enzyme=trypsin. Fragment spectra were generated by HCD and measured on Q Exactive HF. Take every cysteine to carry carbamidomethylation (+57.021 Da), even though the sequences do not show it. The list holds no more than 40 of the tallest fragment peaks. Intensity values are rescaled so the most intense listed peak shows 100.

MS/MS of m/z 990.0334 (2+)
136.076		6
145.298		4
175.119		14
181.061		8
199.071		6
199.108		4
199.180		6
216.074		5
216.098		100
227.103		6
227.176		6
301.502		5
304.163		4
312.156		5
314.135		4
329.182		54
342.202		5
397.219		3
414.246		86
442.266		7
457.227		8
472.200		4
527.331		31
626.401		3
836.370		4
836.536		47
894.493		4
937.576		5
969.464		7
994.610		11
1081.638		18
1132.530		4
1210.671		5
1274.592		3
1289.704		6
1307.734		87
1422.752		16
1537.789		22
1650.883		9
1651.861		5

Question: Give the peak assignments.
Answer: 175.119 y1, 199.071 b2-NH3, 199.108 int TP, 199.180 int II-CO, 216.098 b2, 227.103 int PE, 227.176 int II, 312.156 b3-NH3, 314.135 int PES, 329.182 b3, 342.202 int IID, 397.219 y4-NH3, 414.246 y4, 442.266 b4, 457.227 int IIDD, 527.331 y5, 626.401 y6, 836.536 y8, 937.576 y9, 994.610 y10, 1081.638 y11, 1210.671 y12, 1307.734 y13, 1422.752 y14, 1537.789 y15, 1650.883 y16

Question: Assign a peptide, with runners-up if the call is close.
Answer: SQIIDDPESGTPLVIPAAR, probability 99%

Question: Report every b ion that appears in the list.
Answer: b2, b3 and b4.